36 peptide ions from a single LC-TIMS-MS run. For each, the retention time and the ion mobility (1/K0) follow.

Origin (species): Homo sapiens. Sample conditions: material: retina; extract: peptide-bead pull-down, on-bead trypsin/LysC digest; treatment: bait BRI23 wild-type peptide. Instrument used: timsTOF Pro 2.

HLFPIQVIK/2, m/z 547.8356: 30.9 min, 1/K0 0.944
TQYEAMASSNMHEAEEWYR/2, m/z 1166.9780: 28.9 min, 1/K0 1.237
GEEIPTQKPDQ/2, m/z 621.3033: 10.3 min, 1/K0 0.903
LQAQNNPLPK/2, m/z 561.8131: 12.4 min, 1/K0 0.872
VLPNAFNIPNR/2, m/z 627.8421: 29.6 min, 1/K0 0.933
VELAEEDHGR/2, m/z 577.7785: 8.3 min, 1/K0 0.874
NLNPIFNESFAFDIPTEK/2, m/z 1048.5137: 41.9 min, 1/K0 1.195
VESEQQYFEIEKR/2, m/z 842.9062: 20.5 min, 1/K0 1.083
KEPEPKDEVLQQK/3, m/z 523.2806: 8.9 min, 1/K0 0.828
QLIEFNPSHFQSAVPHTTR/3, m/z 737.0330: 30.5 min, 1/K0 0.982
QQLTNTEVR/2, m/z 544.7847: 9.1 min, 1/K0 0.885
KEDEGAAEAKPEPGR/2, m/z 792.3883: 5.3 min, 1/K0 1.012
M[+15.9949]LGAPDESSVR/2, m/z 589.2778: 15.2 min, 1/K0 0.887
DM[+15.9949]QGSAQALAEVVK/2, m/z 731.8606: 26.0 min, 1/K0 1.009
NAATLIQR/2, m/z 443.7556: 13.1 min, 1/K0 0.772
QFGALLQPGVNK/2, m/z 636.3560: 27.1 min, 1/K0 0.936
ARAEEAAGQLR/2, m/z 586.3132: 7.4 min, 1/K0 0.898
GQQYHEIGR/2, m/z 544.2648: 7.3 min, 1/K0 0.867
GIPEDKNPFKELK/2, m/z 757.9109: 21.0 min, 1/K0 1.071
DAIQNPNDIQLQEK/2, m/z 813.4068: 19.6 min, 1/K0 1.055
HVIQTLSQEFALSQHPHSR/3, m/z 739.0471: 26.0 min, 1/K0 0.993
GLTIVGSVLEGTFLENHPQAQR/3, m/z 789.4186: 41.9 min, 1/K0 1.051
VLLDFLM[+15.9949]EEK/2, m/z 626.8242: 40.9 min, 1/K0 0.954
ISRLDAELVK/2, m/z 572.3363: 18.2 min, 1/K0 0.937
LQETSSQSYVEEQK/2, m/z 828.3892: 11.5 min, 1/K0 1.039
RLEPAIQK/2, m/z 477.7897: 9.0 min, 1/K0 0.834
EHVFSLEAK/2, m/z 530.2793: 16.8 min, 1/K0 0.881
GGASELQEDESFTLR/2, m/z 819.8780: 26.7 min, 1/K0 1.065
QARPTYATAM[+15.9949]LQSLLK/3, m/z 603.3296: 31.9 min, 1/K0 0.923
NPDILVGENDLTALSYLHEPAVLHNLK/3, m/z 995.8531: 40.8 min, 1/K0 1.158
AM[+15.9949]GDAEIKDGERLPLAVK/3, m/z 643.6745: 21.4 min, 1/K0 0.921
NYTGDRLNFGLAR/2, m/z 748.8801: 25.0 min, 1/K0 1.043
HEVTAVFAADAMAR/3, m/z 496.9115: 24.8 min, 1/K0 0.833
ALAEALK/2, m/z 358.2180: 11.4 min, 1/K0 0.766
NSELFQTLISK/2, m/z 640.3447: 34.8 min, 1/K0 0.937
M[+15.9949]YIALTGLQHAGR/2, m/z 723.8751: 24.5 min, 1/K0 1.042